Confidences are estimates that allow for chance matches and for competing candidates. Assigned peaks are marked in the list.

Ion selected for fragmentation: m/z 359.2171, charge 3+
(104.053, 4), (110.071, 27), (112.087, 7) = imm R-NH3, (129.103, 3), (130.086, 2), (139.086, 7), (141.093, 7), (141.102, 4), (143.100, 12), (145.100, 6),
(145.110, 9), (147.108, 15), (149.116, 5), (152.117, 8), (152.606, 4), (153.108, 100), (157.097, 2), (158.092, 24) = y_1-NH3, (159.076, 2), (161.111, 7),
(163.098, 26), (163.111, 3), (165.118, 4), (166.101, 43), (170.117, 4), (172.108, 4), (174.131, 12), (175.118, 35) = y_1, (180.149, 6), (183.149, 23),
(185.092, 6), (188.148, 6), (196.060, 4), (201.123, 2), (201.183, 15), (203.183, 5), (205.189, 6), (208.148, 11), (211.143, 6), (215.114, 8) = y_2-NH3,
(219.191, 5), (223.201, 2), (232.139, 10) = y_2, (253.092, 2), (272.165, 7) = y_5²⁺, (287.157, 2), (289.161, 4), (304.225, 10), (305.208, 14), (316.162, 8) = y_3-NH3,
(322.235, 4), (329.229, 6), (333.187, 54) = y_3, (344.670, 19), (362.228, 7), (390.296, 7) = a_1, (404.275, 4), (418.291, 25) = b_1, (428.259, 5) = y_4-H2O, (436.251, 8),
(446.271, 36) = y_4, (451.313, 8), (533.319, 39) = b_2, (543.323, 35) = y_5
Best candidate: [+304.2054]-LDPITGR, firm
Monoisotopic mass: 1074.6340 Da | Error: -4.2 ppm | Explained intensity: 37% | Bonds covered: 6 of 6

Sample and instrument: Enzyme used for proteolysis: trypsin. Instrument of acquisition: Q Exactive.